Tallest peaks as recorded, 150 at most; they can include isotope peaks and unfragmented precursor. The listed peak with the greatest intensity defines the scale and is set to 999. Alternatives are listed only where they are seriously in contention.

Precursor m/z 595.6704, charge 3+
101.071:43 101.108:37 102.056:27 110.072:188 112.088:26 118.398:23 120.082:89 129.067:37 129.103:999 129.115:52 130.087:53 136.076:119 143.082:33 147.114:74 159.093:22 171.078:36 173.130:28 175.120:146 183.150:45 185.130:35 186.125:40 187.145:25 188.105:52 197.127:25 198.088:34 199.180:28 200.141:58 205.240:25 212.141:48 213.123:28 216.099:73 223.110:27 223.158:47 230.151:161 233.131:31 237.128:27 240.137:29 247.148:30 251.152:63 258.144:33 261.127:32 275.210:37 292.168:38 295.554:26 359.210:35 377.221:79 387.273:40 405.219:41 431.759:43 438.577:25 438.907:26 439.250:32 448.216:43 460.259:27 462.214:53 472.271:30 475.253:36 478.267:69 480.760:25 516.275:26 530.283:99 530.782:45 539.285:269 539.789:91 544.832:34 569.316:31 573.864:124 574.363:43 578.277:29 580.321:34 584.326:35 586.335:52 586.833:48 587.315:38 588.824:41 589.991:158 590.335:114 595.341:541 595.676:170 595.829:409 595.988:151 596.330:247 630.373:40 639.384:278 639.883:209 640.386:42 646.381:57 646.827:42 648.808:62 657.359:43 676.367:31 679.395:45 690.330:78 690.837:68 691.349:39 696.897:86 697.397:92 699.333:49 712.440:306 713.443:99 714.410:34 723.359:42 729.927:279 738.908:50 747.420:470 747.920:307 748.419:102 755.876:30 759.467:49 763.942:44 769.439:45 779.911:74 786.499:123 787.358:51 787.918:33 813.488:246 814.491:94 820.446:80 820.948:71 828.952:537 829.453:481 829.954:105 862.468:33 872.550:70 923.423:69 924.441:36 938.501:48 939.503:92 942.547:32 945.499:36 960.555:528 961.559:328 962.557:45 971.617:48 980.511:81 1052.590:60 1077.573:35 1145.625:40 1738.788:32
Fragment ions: y(1) +R 175.12, y(9) 2+ 573.86, y(10) 2+ +M 639.38, y(11) 2+ +D 696.90, y(12) 2+ +T 747.42, y(13) 2+ +Y 828.95, b(2) +KY 292.17, y(10)-H2O 2+ 630.37, y(12)-NH3 2+ 738.91, y(13)-NH3 2+ 820.45, b(3)-H2O 2+ 188.11, a(1) 101.11, prec-NH3 3+ 589.99, imm(E) 102.06, imm(H) 110.07, imm(R-NH3) 112.09, imm(R) 129.12, imm(Y) 136.08, y(9) 2+ isotope 574.36, y(10) 2+ isotope 639.88, y(10) 2+ 2nd isotope 640.39, y(11) 2+ isotope 697.40, y(12) 2+ isotope 747.92, y(12) 2+ 2nd isotope 748.42, y(13)-NH3 2+ isotope 820.95, y(13) 2+ isotope 829.45, y(13) 2+ 2nd isotope 829.95
Likeliest peptide: KYTDMPHLLLLERR
Probability correct: 0.90
PTMs: none | Monoisotopic mass: 1783.9767 Da | Matched intensity: 30% | Backbone bonds with an ion: 6 of 13 | Species: Acididesulfobacillus acetoxydans | Measured neutral mass: 1783.989 Da | Order not fixed by the main ion series: P6-R13
Likely co-fragmented peptide: NTITEEKVLLEELKK (3+, m/z 596.35): y(1) 147.11, b(2) 216.10, y(2) 275.21, y(5) 646.38, y(6) 759.47, y(7) 872.55, y(8) 971.62

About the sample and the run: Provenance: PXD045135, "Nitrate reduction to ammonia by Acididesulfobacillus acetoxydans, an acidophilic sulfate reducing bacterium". The sample originates from Acididesulfobacillus acetoxydans. Acididesulfobacillus acetoxydans, an acidophilic sulfate reducer, was grown with nitrate or sulfate as electron acceptor to find enzymes of dissimilatory nitrate reduction to ammonium. Comparative proteomics of four biological replicates per condition was performed. Sample details: strain: DSM 29876; material: cells; medium: anoxic basal medium with glycerol and yeast extract; time: mid-exponential phase; treatment: nitrate as electron acceptor (20 mM nitrate). Digest: trypsin. These are HCD spectra acquired on Orbitrap Exploris 480.